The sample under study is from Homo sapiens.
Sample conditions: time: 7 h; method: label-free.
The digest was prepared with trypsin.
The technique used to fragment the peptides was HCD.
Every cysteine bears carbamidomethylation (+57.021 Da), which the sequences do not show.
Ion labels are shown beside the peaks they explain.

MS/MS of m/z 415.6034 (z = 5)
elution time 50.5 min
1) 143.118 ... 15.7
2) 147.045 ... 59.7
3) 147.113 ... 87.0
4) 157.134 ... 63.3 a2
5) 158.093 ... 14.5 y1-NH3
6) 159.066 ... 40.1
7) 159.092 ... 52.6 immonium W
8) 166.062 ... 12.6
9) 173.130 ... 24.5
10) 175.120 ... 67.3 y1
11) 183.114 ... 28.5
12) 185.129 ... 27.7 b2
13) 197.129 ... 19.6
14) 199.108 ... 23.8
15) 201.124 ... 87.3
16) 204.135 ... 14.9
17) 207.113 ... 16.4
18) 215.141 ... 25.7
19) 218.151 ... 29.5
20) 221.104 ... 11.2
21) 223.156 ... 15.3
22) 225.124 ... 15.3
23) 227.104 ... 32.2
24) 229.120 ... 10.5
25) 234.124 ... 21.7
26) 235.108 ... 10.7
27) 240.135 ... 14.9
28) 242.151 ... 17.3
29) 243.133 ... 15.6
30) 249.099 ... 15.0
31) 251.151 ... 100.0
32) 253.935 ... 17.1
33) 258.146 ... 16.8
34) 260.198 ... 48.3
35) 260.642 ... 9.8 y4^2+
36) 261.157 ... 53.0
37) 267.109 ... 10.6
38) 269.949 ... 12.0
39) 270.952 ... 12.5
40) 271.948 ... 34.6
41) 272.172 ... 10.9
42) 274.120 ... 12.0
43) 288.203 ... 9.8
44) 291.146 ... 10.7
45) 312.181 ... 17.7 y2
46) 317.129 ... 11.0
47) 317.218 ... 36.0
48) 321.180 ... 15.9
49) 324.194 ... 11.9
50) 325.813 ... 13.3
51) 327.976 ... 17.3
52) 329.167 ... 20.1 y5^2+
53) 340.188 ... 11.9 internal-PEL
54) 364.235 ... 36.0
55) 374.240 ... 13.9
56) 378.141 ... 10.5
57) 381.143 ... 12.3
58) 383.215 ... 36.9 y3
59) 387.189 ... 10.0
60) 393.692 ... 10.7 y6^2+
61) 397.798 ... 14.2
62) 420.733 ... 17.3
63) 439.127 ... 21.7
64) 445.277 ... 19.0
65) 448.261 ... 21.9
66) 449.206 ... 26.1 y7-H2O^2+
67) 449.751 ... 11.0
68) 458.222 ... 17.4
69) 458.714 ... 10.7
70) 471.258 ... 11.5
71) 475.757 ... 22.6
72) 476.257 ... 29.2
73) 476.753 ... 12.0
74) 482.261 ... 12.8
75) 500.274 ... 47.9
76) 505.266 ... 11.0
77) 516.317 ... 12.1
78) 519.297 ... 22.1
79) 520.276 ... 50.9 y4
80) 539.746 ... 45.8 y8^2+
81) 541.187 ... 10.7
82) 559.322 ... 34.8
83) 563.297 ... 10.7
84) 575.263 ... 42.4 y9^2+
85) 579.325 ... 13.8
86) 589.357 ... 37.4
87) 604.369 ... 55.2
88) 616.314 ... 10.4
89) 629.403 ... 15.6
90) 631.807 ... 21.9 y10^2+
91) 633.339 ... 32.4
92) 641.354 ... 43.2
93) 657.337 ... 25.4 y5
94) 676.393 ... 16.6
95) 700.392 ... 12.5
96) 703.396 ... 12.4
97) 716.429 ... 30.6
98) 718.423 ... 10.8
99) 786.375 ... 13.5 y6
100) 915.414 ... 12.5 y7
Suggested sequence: AIWSQPELAYEEHHAHR
Estimated confidence: 99%
Modifications: none | Error: -0.5 ppm | Matched intensity: 23% | Bonds covered: 11 of 16 | Order not fixed by the main ion series: A1-I2, W3-E7
Probable co-eluting peptide: KEELLNAMVAK/3 at m/z 415.90, with 147.113 y1 | 218.151 y2 | 258.146 b2 | 317.218 y3 | 387.189 b3 | 448.261 y4 | 500.274 b4 | 519.297 y5 | 633.339 y6